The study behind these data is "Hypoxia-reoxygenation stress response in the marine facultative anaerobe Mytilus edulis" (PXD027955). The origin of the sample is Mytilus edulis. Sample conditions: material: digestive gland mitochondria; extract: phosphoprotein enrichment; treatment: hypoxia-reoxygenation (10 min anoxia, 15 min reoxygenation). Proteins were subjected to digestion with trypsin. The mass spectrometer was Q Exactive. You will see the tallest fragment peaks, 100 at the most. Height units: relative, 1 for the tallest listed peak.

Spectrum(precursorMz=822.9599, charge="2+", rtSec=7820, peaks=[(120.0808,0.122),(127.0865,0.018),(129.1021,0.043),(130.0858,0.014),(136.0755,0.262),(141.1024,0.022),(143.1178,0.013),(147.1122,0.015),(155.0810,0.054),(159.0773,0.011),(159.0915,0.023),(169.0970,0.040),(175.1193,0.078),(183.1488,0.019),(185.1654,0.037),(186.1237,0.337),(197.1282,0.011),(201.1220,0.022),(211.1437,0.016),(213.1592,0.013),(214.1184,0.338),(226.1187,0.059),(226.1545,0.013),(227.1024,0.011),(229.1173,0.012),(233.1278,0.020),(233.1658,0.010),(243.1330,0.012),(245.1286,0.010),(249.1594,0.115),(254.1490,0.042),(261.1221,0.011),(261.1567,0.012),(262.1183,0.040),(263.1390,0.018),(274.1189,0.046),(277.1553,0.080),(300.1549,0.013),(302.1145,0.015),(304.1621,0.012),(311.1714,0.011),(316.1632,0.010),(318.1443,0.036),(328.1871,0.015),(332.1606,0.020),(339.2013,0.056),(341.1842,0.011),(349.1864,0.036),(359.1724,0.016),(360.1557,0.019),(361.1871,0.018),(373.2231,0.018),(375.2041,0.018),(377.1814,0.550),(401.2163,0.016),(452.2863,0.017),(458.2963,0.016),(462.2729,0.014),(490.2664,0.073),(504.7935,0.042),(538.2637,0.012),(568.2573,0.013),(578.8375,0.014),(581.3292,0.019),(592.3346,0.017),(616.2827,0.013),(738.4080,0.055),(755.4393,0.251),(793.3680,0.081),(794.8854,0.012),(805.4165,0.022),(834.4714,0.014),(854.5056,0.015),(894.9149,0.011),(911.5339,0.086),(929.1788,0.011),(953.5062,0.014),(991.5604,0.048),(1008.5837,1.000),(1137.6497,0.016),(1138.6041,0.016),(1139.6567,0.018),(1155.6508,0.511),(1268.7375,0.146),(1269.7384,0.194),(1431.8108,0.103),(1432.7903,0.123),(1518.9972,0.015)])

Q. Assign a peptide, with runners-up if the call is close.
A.
1. NVYIFPGVPQLLER (confident, 99%)

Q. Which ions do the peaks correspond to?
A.
120.0808: Imm-F
127.0865: internal PG-28
136.0755: Imm-Y
155.0810: internal PG
175.1193: y1
186.1237: a2
197.1282: internal VP
214.1184: b2
226.1187: internal PQ
243.1330: internal LE
245.1286: internal FP
249.1594: internal YI-28
254.1490: internal PGV
263.1390: internal VY
277.1553: internal YI
304.1621: y2
339.2013: internal PQL
349.1864: a3
359.1724: b3-18
360.1557: b3-17
377.1814: b3
401.2163: internal FPGV
452.2863: internal PQLL
462.2729: a4
490.2664: b4
504.7935: y9^2
581.3292: internal PQLLE
738.4080: y6-17
755.4393: y6
854.5056: y7
911.5339: y8
991.5604: y9-17
1008.5837: y9
1137.6497: y10-18
1155.6508: y10
1268.7375: y11
1269.7384: y11 M+1
1431.8108: y12

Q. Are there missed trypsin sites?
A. No missed cleavages.

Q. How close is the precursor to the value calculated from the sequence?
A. The calculated m/z is 822.9590, so the error is +1.0 ppm.

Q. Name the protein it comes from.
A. FLAD1 (MEDL_49640, A0A8S3U0L2), residues 151 to 164.

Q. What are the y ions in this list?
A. y1, y2, y6, y7, y8, y9, y10, y11 and y12.